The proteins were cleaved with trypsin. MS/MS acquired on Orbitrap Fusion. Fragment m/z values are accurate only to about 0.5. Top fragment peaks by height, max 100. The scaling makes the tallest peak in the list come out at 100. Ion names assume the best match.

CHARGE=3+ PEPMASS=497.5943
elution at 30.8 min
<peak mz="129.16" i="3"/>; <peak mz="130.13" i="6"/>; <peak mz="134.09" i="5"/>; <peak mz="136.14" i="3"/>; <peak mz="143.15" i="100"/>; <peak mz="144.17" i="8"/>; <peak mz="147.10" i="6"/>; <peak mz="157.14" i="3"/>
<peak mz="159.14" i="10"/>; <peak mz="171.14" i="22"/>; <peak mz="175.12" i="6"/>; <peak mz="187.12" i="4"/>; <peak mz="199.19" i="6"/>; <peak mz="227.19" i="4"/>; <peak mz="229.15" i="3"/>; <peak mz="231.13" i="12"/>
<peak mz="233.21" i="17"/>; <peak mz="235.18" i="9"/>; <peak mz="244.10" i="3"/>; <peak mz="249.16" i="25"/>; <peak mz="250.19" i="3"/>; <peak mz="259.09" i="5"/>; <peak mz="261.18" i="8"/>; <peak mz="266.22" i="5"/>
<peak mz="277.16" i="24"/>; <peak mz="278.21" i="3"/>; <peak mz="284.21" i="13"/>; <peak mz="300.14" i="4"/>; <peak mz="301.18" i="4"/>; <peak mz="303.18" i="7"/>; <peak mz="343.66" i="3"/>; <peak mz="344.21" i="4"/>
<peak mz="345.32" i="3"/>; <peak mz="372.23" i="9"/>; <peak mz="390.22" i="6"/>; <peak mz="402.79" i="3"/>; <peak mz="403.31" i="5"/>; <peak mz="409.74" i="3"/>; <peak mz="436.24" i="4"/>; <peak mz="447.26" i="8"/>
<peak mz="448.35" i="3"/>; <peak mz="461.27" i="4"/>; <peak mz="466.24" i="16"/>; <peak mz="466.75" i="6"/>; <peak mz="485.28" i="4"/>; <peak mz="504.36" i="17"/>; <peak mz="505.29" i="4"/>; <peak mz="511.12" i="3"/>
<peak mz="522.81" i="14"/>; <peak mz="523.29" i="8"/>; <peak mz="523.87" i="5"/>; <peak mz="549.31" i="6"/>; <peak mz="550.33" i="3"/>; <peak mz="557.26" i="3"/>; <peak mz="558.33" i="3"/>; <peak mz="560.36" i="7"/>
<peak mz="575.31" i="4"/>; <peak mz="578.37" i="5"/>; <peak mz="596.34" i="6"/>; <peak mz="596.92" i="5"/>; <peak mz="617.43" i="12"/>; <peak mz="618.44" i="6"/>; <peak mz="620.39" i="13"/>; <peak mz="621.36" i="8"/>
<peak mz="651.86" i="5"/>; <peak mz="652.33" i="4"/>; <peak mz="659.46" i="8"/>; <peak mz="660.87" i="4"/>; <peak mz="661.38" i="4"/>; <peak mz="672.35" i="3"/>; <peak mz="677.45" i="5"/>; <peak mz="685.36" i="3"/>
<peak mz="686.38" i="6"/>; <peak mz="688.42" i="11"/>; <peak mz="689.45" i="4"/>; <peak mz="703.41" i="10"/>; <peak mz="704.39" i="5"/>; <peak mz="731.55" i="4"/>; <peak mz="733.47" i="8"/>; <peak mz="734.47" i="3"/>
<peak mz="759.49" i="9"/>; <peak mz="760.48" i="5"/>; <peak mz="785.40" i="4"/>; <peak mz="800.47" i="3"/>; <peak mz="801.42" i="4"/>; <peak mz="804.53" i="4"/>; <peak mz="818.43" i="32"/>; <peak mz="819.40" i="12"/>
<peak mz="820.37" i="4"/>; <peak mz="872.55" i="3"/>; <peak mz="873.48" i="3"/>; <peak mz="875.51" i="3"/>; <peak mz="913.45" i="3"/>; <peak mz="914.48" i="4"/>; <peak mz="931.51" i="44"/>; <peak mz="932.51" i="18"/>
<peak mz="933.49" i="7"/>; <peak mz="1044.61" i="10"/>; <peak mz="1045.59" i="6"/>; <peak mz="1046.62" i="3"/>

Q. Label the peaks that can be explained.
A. 147.10 y1+ +K, 284.21 y2+ +H, 575.31 y4+ +QY, 703.41 y5+ +Q, 818.43 y6+ +D, 409.74 y6++, 931.51 y7+ +L, 466.24 y7++, 660.87 y10++ +EFI, 171.14 b2+ +GI, 300.14 b3+ +E, 560.36 b5+ +FI, 129.16 y1-H2O+, 130.13 y1-NH3+, 266.22 y2-H2O+, 558.33 y4-NH3+, 685.36 y5-H2O+, 686.38 y5-NH3+, 143.15 a2+, 522.81 y8++ or b9++, 1044.61 y8+ or b9+, 136.14 imm Y, 704.39 y5+ M+1, 819.40 y6+ M+1, 932.51 y7+ M+1

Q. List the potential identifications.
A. GIEFILDQQYHK (99%)